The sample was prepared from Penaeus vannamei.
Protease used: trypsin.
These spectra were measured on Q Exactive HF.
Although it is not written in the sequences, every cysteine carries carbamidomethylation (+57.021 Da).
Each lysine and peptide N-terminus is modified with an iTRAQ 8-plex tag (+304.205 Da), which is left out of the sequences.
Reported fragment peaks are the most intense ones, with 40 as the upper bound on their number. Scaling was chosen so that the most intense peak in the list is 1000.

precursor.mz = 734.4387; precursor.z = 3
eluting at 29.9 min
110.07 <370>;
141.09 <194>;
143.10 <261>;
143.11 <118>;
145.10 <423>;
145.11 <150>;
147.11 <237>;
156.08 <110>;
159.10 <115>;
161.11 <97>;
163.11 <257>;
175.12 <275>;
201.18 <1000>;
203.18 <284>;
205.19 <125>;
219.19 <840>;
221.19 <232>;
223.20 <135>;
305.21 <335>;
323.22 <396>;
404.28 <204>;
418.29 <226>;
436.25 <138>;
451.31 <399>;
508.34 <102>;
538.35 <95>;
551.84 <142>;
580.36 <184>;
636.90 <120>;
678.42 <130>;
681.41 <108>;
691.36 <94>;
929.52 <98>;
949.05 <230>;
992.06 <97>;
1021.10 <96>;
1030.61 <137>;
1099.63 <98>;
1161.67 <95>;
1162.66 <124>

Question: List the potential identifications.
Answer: VKEHGLTFTEK, probability 0.99

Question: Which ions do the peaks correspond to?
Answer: 110.07 (imm(H)), 305.21 (cleaved tag), 404.28 (b1), 451.31 (y1), 551.84 (b4^2+), 580.36 (y2), 636.90 (b6^2+), 678.42 (b7-18^2+), 681.41 (y3), 929.52 (y5), 1099.63 (y7)